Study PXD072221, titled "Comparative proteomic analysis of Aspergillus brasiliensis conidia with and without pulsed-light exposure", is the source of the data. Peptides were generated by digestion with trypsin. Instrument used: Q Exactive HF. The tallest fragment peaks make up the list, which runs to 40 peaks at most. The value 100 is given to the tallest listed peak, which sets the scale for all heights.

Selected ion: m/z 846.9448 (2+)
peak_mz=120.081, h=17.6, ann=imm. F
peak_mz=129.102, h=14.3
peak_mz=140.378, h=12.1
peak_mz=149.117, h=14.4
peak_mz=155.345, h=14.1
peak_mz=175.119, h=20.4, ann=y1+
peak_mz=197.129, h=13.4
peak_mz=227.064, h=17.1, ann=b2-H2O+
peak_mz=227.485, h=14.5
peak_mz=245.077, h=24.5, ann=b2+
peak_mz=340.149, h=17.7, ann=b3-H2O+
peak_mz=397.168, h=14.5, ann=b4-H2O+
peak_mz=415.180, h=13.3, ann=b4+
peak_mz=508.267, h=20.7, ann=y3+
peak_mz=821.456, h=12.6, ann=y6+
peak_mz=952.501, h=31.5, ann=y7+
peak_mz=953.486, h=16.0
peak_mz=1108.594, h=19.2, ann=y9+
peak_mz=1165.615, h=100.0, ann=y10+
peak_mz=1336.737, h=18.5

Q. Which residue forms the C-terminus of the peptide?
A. It is arginine (R).

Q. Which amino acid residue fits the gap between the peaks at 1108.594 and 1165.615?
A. Observed difference: 57.021. Matching residue: glycine (G). Residue mass: 57.021.

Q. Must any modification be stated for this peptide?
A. No reportable modification.

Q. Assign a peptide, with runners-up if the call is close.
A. EDIGIGGVMSLLWFR (99%)

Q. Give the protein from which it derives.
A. ATP citrate synthase (ASPBRDRAFT_113236, A0A1L9V0Q9), residues 410 to 424.